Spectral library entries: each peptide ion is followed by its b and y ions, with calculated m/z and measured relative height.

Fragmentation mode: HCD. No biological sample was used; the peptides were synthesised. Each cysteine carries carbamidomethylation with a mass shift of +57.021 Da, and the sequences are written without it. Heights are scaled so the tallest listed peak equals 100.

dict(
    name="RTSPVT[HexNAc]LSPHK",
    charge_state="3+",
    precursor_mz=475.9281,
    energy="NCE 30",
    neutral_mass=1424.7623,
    peak_list={845.436: (6, "b6"), 581.341: (25, "y5"), 541.309: (63, "b5"), 468.257: (29, "y4"), 381.224: (100, "y3"), 345.188: (13, "b3"), 291.174: (3, "y5++"), 284.172: (33, "y2"), 147.113: (20, "y1")}
)

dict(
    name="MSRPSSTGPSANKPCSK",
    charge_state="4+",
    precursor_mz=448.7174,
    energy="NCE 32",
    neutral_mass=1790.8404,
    peak_list={1059.489: (2, "b11"), 1045.510: (3, "y10"), 988.488: (5, "y9"), 901.420: (3, "b9"), 891.435: (34, "y8"), 787.391: (3, "y15++"), 747.345: (6, "b7"), 733.366: (27, "y6"), 709.341: (6, "y14++"), 646.298: (18, "b6"), 619.323: (19, "y5"), 617.298: (4, "y12++"), 573.782: (6, "y11++"), 559.266: (15, "b5"), 554.274: (80, "y16+++"), 525.263: (6, "y15+++"), 523.258: (44, "y10++"), 494.748: (63, "y9++"), 491.228: (100, "y4"), 473.230: (10, "y14+++"), 451.213: (4, "b9++"), 446.221: (38, "y8++"), 402.705: (12, "y7++"), 394.175: (13, "y3"), 375.181: (10, "b3"), 374.176: (3, "b7++"), 367.187: (11, "y6++"), 330.168: (24, "y9+++"), 323.652: (2, "b6++"), 310.165: (3, "y5++"), 280.136: (3, "b5++"), 246.118: (4, "y4++"), 234.145: (14, "y2"), 219.080: (2, "b2"), 147.113: (8, "y1")}
)

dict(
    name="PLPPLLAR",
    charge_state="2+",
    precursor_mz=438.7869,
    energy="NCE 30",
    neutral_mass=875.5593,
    peak_list={779.514: (3, "y7"), 666.430: (68, "y6"), 569.377: (38, "y5"), 472.324: (5, "y4"), 359.240: (2, "y3"), 333.719: (100, "y6++"), 308.197: (1, "b3"), 285.192: (18, "y5++"), 211.144: (14, "b2"), 175.119: (3, "y1")}
)

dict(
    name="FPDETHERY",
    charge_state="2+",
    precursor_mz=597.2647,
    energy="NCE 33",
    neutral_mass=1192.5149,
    peak_list={1046.454: (20, "y8"), 949.401: (51, "y7"), 834.374: (23, "y6"), 705.331: (21, "y5"), 604.284: (17, "y4"), 523.731: (100, "y8++"), 506.728: (3, "b8++"), 489.198: (3, "b4"), 475.204: (10, "y7++"), 467.225: (8, "y3"), 417.691: (4, "y6++"), 360.155: (4, "b3"), 353.169: (2, "y5++"), 338.182: (7, "y2"), 302.646: (2, "y4++"), 245.128: (4, "b2"), 182.081: (2, "y1")}
)

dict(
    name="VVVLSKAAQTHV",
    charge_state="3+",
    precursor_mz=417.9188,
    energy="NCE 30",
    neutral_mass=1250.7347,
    peak_list={954.537: (13, "y9"), 841.453: (68, "y8"), 754.421: (21, "y7"), 626.326: (63, "y6"), 576.840: (21, "y11++"), 555.289: (33, "y5"), 527.306: (100, "y10++"), 484.251: (9, "y4"), 477.772: (89, "y9++"), 421.230: (63, "y8++"), 377.714: (25, "y7++"), 356.193: (19, "y3"), 298.213: (5, "b3"), 255.145: (39, "y2"), 199.144: (91, "b2"), 118.086: (9, "y1")}
)